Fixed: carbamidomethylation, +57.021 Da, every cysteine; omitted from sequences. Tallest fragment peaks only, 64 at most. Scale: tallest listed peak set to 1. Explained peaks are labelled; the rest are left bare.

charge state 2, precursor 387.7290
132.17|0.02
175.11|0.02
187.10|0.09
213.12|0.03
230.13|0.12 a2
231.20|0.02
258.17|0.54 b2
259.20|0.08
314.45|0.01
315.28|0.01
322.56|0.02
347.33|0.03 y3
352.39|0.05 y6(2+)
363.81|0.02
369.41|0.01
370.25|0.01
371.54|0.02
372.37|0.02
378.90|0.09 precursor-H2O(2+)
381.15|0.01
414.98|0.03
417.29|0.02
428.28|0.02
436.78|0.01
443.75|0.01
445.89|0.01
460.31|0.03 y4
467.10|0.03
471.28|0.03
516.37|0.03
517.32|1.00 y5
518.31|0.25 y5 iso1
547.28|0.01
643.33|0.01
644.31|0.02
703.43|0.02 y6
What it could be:
  AWGITVK [95%]
Formula: C37H59N9O9; Calculated mass: 773.4436 Da; Intensity explained: 78%; Bond coverage: 4 of 6; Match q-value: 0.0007; Observed mass: 773.443 Da; Order not fixed by the main ion series: T5-K7

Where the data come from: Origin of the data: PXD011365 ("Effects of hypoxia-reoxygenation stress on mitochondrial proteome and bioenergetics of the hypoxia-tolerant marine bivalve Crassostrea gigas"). Sample from Magallana gigas. The sample: material: gill mitochondria; extract: phosphoprotein-enriched mitochondrial proteins. Proteins were cut into peptides with trypsin. Fragmentation mode: CID. The fragment scans are low resolution (about ±0.5 m/z).